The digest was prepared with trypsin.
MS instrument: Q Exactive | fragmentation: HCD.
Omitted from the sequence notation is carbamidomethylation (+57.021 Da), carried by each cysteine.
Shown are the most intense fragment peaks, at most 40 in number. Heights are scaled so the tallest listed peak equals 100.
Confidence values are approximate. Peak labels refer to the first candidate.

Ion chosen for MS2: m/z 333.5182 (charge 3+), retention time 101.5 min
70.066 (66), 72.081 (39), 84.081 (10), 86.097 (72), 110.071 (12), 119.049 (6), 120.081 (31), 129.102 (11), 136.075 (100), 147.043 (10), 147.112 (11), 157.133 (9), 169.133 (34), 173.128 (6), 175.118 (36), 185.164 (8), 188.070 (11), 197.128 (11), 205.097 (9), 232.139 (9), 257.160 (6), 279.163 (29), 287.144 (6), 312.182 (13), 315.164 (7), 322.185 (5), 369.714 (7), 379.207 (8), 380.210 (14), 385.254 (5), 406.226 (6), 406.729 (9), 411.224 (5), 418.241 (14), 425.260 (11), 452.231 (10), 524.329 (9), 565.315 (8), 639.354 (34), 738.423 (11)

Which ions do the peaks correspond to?
175.118 is y1 | 425.260 is y3 | 524.329 is y4 | 639.354 is y5 | 738.423 is y6 | 369.714 is y6^2+ | 418.241 is y7^2+ | 279.163 is y7^3+ | 169.133 is PV-28 internal | 197.128 is PV internal | 411.224 is PVDV internal | 70.066 is imm P | 72.081 is imm V | 86.097 is imm L/I | 110.071 is imm H | 136.075 is imm Y

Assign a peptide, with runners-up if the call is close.
YPVDVIHR
How sure: 99%